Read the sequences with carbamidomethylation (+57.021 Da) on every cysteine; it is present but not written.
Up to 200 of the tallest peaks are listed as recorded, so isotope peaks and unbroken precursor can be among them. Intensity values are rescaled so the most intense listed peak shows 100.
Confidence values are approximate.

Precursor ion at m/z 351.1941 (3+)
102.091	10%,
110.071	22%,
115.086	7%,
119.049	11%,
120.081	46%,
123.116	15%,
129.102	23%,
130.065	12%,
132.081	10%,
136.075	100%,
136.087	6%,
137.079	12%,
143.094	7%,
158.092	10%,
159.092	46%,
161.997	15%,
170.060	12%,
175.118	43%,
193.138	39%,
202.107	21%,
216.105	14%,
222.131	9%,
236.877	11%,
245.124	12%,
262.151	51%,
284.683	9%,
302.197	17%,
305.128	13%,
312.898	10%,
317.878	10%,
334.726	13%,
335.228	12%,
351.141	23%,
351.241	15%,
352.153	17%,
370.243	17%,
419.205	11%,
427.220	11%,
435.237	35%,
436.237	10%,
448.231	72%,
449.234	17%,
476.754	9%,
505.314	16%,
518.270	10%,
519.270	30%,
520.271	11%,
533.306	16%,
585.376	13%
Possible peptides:
- KLGAYAWSR (confidence 99%)
Calculated monoisotopic mass: 1050.5611 Da
Bonds covered: 5 of 8
Protein match: Obscurin (Obscn, A2AAJ9)
Taxon: Mus musculus
Order taken from the database: K1-A4
Assignments: 136.075 (imm(Y)), 448.231 (y3), 262.151 (y2), 159.092 (imm(W)), 175.118 (y1), 519.270 (y4), 449.234 (y3 iso1), 370.243 (b4), 533.306 (b5), 505.314 (a5), 216.105 (y3-NH3 2+), 245.124 (y2-NH3), 137.079 (imm(Y) iso1), 520.271 (y4 iso1), 158.092 (y1-NH3)

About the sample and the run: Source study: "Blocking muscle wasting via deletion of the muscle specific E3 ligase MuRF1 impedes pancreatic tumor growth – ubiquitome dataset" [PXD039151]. Source species: Mus musculus. The sample: material: tibialis anterior muscle (pooled); extract: diGly (K-ε-GG) ubiquitin remnant peptide enrichment. Proteins were proteolysed with trypsin. Instrument used: Orbitrap Fusion Lumos. Fragmentation used: HCD.